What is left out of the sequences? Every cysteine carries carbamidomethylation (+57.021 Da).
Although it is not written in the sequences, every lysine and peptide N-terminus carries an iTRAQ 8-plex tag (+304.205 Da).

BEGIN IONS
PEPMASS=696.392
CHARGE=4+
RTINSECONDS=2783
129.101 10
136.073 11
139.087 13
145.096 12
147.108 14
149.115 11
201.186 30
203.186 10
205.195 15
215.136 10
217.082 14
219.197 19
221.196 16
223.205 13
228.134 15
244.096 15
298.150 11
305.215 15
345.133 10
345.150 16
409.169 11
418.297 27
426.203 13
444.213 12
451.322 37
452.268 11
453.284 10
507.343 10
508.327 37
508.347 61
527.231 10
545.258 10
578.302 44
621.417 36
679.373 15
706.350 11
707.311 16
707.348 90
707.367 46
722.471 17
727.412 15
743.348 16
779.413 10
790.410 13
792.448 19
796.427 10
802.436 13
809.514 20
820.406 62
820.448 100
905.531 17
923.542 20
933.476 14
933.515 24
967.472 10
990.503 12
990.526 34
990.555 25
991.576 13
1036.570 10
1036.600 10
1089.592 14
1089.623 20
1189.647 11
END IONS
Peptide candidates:
#1 GTDELLGVTDQVTIINSTLGK (high)
Molecular formula: C107[13C]14H208N30[15N]2O41 | Monoisotopic mass: 2781.5585 Da | Bonds covered: 12 of 20 | Protein's organism: Felis catus | Residues whose order the peaks leave open: G1-D3, T9-I15
Matched peaks:
305.215 tag ion
444.213 internal-VTDQ
451.322 y(1)
508.347 y(2)
578.302 b(3)
621.417 y(3)
707.348 b(4)
722.471 y(4)
792.448 a(5)
802.436 b(5)-18
809.514 y(5)
820.448 b(5)
905.531 y(6)-18
923.542 y(6)
933.515 b(6)
990.555 b(7)
1089.623 b(8)

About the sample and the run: Species sampled: Felis catus. Tissue lysed in urea/thiourea, trypsin digestion, 8-plex iTRAQ labelling, SCX into 20 fractions, nanoLC on C18, TripleTOF 5600 data-dependent acquisition. Conditions of this sample: time: 7 days post-infection. The protein sample was treated with trypsin for digestion. The mass spectrometer was TripleTOF 5600.